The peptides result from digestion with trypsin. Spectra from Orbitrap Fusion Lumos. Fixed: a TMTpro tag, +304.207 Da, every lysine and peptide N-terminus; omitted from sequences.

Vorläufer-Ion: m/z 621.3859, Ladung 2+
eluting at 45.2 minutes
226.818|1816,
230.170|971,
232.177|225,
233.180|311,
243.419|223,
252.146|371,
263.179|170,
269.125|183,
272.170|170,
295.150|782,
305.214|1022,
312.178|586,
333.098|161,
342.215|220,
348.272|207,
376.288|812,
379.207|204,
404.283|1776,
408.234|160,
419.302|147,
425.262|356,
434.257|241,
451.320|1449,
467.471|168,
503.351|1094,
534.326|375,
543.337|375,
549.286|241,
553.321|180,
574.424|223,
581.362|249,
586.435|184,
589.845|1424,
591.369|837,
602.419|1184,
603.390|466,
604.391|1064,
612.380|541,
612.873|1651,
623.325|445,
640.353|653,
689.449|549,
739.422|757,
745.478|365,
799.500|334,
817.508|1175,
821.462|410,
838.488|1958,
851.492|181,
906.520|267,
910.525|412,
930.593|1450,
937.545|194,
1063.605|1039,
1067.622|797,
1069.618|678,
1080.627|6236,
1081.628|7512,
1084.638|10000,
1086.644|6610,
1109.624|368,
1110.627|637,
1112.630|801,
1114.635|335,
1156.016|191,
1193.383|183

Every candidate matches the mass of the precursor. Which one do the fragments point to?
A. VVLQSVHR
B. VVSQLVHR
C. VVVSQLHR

Answer: C (VVVSQLHR). How many b and y ions match? 7 for A, 7 for B and 13 for C.

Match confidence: 99%
Annotation: [(838.488, "y7"), (404.283, "b1"), (612.873, "prec-NH3++"), (930.593, "b6"), (602.419, "b3"), (817.508, "b5"), (503.351, "b2"), (305.214, "cleaved tag"), (376.288, "a1"), (295.150, "y2-NH3"), (739.422, "y6"), (640.353, "y5"), (312.178, "y2"), (689.449, "b4"), (612.380, "prec-H2O++"), (623.325, "y5-NH3"), (821.462, "y7-NH3"), (534.326, "b7++"), (425.262, "y3"), (799.500, "b5-H2O"), (574.424, "a3"), (379.207, "int(QLH)"), (553.321, "y4"), (408.234, "y3-NH3")]